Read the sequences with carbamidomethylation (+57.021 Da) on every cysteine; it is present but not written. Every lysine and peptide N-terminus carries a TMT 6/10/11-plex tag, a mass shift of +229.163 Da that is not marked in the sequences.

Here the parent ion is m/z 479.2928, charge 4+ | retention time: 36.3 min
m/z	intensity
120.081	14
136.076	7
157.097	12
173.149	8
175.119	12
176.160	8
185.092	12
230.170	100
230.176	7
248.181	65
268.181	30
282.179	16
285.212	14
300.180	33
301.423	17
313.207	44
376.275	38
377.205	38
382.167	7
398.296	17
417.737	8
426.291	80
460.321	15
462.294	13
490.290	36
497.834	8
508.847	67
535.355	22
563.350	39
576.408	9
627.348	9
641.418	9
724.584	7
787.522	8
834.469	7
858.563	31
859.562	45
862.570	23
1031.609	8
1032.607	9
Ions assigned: whole tag = 230.170, b2-CH4SO = 426.291, y5(2+) = 508.847, b3-CH4SO = 563.350, y1 = 376.275, b1 = 377.205, b2 = 490.290, y4(2+) = 460.321, a2 = 462.294, b3 = 627.348, int PSVK = 641.418, b6-CH4SO = 834.469
Sequence: M(+15.99)LHVGDPSVKK
Match confidence: high
Other candidates: none in contention
Mods: oxidation on M1
Formula: C77[13C]12H151N18[15N]3O22S
Calculated mass: 1913.1377 Da
Explained intensity: 47%
Bond coverage: 6 of 10
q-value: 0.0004
Source protein: Plakophilin-2 (Pkp2, Q9CQ73)
Position in protein: 651-661
Precursor neutral mass: 1913.142 Da
Order taken from the database: V4-D6, S8-K10

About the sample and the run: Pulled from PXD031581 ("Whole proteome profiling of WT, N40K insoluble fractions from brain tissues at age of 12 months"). Taxonomy: Mus musculus. Recorded for this sample: run type: fraction series; material: hippocampus; time: 12 months of age; extract: RIPA-insoluble fraction (8 M urea, 2% SDS); tmt mix: wild type and N40K transgenic; fraction: 29. The peptides result from digestion with trypsin. Instrument = Q Exactive HF; fragmentation = HCD.